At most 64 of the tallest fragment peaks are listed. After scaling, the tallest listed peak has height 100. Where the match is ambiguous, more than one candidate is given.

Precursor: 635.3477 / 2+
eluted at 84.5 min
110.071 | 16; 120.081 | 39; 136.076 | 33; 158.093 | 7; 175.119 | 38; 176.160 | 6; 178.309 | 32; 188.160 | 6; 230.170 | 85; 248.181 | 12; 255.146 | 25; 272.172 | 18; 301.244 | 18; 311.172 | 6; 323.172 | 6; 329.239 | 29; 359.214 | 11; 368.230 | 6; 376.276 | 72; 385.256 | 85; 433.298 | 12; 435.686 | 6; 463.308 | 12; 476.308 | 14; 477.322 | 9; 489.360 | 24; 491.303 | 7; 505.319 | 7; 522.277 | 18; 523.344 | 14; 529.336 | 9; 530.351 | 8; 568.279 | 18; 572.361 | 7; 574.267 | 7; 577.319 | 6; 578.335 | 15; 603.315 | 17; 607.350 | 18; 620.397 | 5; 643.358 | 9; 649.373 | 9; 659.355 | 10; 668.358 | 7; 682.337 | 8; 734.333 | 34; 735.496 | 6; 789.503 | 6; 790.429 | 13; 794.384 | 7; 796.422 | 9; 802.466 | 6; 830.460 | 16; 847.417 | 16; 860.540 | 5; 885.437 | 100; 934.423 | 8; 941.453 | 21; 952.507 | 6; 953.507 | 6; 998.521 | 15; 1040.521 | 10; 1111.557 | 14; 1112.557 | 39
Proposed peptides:
1. [+229.1629]-VFMYDLPR	very high, 99%
Calculated monoisotopic mass: 1268.6790 Da
Precursor mass error: +1.4 ppm
Matched intensity: 48%
Backbone bonds with an ion: 6 of 7
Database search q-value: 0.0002
Residues whose order the peaks leave open: Y4-D5
Marked peaks:
| m/z | ion |
|---|---|
| 120.081 | imm(F) |
| 136.076 | imm(Y) |
| 158.093 | y1-NH3 |
| 175.119 | y1 |
| 230.170 | whole tag |
| 255.146 | y2-NH3 |
| 272.172 | y2 |
| 301.244 | a1 |
| 323.172 | y5-H2O++ |
| 329.239 | b1 |
| 368.230 | y3-NH3 |
| 385.256 | y3 |
| 476.308 | b2 |
| 607.350 | b3 |
| 794.384 | y6 |
| 885.437 | b5 |
| 941.453 | y7 |
| 998.521 | b6 |

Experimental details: The biological material was derived from Arabidopsis thaliana. Recorded for this sample: strain: Col-4; material: seedlings; genotype: wild type; medium: half-strength Murashige and Skoog, 1% sucrose, agar; fraction: 5. The proteins had been digested by trypsin. Peptides were fragmented with HCD and the spectra were recorded on Orbitrap Fusion Lumos.